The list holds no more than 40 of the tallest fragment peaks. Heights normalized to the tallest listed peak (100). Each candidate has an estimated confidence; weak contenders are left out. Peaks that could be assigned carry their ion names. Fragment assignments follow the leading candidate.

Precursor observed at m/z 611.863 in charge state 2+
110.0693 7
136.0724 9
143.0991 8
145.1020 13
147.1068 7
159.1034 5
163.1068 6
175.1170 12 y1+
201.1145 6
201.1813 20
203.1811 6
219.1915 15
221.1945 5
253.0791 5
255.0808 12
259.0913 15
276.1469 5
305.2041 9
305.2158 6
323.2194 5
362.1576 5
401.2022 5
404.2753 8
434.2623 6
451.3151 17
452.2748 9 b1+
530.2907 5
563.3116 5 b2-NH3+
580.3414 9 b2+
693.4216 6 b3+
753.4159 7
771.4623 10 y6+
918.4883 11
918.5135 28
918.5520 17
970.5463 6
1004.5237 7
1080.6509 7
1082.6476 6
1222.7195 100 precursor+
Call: (itraq8)-FQLINQR (probable, 90%)
Modified residues: an iTRAQ 8-plex tag on the N-terminus
Elemental formula: C48[13C]7H91N16[15N]O14
Bonds covered: 4 of 6
Precursor neutral mass: 1221.711 Da

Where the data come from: Sample source (organism): Arachis hypogaea. The sample: run type: fraction series; material: shell; extract: high-pH reversed-phase peptide fraction; itraq channels: mixed treatment conditions. Digested with trypsin. Measured on TripleTOF 5600.